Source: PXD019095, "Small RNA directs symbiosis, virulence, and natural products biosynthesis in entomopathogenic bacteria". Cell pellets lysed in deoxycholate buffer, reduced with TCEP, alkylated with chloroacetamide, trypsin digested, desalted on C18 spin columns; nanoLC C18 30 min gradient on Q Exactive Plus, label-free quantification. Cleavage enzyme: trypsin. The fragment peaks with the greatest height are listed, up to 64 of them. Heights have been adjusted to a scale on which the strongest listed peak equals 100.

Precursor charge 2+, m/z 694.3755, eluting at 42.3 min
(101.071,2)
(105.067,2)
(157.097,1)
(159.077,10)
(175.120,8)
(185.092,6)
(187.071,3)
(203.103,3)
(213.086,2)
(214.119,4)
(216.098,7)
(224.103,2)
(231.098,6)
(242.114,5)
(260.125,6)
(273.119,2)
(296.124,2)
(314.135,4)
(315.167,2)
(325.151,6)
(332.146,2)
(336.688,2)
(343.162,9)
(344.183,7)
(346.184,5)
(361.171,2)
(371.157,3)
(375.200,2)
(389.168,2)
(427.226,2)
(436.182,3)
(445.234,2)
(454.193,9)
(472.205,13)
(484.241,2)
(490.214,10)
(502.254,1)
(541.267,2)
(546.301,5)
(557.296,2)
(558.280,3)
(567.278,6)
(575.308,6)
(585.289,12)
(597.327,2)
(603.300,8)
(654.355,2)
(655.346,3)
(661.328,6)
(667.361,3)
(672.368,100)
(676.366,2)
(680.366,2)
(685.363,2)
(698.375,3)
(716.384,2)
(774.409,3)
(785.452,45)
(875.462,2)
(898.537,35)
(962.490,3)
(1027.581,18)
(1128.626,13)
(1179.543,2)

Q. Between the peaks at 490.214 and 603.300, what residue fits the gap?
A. Subtraction gives 113.086, which matches the residue mass of leucine or isoleucine (L/I) (113.084).

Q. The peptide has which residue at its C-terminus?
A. The residue is arginine (R).

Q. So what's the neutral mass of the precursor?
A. Applying (m/z − 1.00728) × 2 yields 1386.736 Da.

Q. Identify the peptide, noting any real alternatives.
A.
1. TGTTEIIPSLAER	0.99

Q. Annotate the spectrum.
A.
672.368,y6+
785.452,y7+
898.537,y8+
1027.581,y9+
472.205,b5-H2O+
1128.626,y10+
585.289,b6-H2O+
159.077,b2+
490.214,b5+
343.162,b4-H2O+
175.120,y1+
603.300,b6+
344.183,TEI internal
260.125,b3+
231.098,TE internal
185.092,PS internal
575.308,a6+
242.114,b3-H2O+
314.135,TTE-H2O internal
698.375,b7-H2O+
655.346,y6-NH3+
203.103,TT internal
332.146,TTE internal
654.355,y6-H2O+
445.234,TTEI internal
389.168,GTTE internal
361.171,b4+
213.086,TE-H2O internal
716.384,b7+
336.688,y6++
375.200,y3+
157.097,PS-CO internal

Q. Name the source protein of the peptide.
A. ABC transporter substrate-binding protein (GPY51_08030, A0A6L9JHH2), residues 69 to 81.